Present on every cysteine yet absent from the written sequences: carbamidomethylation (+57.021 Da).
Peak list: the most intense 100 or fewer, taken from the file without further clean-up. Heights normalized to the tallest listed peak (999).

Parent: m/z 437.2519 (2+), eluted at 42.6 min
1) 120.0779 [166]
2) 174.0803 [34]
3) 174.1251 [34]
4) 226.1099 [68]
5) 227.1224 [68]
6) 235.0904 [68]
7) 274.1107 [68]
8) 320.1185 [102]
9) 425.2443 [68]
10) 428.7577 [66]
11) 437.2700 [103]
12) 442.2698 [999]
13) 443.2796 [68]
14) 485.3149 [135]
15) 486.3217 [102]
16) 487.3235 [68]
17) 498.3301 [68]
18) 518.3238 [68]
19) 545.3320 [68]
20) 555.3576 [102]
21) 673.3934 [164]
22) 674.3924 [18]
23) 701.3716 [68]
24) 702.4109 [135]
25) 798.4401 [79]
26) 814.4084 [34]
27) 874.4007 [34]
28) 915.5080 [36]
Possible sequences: {"SLAGLLGDK": "more likely than not"}
Fragment annotation:
mz,ion
442.27,b5
545.33,y5
555.36,b6
673.39,y7
674.39,y7 isotope

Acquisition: Digestion was done with trypsin.